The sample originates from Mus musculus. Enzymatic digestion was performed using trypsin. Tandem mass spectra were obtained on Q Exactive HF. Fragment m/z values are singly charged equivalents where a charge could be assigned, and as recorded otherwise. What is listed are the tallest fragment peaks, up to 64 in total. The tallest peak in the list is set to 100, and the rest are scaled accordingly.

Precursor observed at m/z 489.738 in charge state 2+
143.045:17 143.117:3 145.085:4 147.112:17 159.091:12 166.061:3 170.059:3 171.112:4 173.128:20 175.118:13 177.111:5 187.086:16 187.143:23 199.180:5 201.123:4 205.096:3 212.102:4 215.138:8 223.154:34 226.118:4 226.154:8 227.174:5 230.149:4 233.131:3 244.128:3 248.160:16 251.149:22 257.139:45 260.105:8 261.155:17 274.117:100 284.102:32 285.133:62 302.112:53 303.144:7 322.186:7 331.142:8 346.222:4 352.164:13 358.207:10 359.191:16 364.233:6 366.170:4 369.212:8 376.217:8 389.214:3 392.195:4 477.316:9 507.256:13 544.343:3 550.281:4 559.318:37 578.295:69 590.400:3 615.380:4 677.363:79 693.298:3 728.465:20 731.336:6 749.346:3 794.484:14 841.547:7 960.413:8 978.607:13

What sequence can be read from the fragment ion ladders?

Neutral precursor mass: 977.461 Da, from m/z 489.738 at charge 2+.

y series read C-terminus first; origin at water plus a proton (19.018):
y1 147.112: +128.094 = K
y2 248.160: +101.048 = T
y3 376.217: +128.057 = Q
y4 507.256: +131.039 = M
y5 578.295: +71.039 = A
y6 677.363: +99.068 = V
End of the y ladder to MH+: 301.11 = perhaps D + W (order unknown)

Combined: [301.11 Da]VAMQTK. These steps give only the mass of each gap.

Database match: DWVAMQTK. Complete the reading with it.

301.11 Da is DW, whose residues add up to 301.106.
The peptide's calculated mass is 977.464 Da.

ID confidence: 0.99
Ions assigned:
147.112: y1
248.160: y2
376.217: y3
507.256: y4
578.295: y5
677.363: y6
302.112: b2
230.149: y2-H2O
358.207: y3-H2O
359.191: y3-NH3
284.102: b2-H2O
274.117: a2
143.117: int(VA-CO)
171.112: int(VA)
260.105: int(MQ)
331.142: int(AMQ)
159.091: imm(W)